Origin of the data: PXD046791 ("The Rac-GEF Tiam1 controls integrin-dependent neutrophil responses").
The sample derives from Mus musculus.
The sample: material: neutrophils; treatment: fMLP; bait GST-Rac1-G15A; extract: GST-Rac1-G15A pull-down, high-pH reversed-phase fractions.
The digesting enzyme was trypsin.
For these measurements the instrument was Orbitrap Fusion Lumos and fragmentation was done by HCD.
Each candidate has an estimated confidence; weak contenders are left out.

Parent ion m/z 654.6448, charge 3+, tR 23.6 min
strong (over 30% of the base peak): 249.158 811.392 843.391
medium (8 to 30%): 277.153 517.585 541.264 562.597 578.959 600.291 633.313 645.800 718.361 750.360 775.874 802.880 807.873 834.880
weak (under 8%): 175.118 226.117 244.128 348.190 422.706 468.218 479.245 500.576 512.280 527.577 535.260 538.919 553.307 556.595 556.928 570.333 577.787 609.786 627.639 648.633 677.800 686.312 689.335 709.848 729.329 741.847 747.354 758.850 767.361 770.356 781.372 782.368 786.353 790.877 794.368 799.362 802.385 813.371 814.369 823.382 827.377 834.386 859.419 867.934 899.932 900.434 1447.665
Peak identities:
* 175.12 = y1
* 244.13 = int(DK)
* 249.16 = a2
* 277.15 = b2
* 348.19 = b3
* 512.28 = y4-NH3
* 538.92 = y13(3+)
* 562.60 = y14(3+)
* 600.29 = y15(3+)
* 633.31 = prec-CH4SO(3+)
* 677.80 = y11-NH3(2+)
* 686.31 = y11(2+)
* 689.34 = y5
* 718.36 = y12-CH4SO(2+)
* 729.33 = y6-NH3
* 741.85 = y12-NH3(2+)
* 750.36 = y12(2+)
* 775.87 = y13-CH4SO(2+)
* 786.35 = y7-NH3
* 799.36 = y13-NH3(2+)
* 807.87 = y13(2+)
* 811.39 = y14-CH4SO(2+)
* 834.39 = y14-H2O(2+)
* 834.88 = y14-NH3(2+)
* 843.39 = y14(2+)
* 867.93 = y15-CH4SO(2+)
* 899.93 = y15(2+)
* 900.43 = y15(2+) iso1
Potential peptides:
- YIADKH(+57.02)NM(+15.99)LGGC(+57.02)PKER, long shot
Precursor neutral mass: 1960.913 Da